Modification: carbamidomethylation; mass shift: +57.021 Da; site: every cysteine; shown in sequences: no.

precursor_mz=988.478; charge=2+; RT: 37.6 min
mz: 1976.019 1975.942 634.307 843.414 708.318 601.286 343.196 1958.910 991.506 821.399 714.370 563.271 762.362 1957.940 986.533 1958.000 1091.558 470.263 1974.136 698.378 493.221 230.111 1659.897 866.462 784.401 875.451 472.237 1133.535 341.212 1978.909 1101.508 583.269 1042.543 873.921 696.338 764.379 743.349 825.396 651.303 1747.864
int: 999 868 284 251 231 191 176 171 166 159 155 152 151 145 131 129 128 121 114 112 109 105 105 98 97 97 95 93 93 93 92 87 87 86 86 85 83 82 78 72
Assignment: TQLEELEDE[+14.0157]LQATEDAK
Confidence in the match: 50%
Other candidates: TQLEELED[+14.0157]ELQATEDAK (35%)
Too few site-determining ions to place the modification firmly.
Precursor neutral mass: 1974.941 Da
Assigned peaks (first sequence):
y5: 563.271
y6: 634.307
y7: 762.362
y8: 875.451
y10: 1133.535
y15++: 873.921
b2: 230.111
b3: 343.196
b4: 472.237
b5: 601.286
b6: 714.370
b7: 843.414
b9: 1101.508
b5-H2O: 583.269
b7-H2O: 825.396
prec: 1975.942

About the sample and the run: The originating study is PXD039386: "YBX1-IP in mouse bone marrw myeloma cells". Taxonomy: Mus musculus. Enzyme: trypsin. Fragmentation was carried out by CID, with Q Exactive HF as the instrument.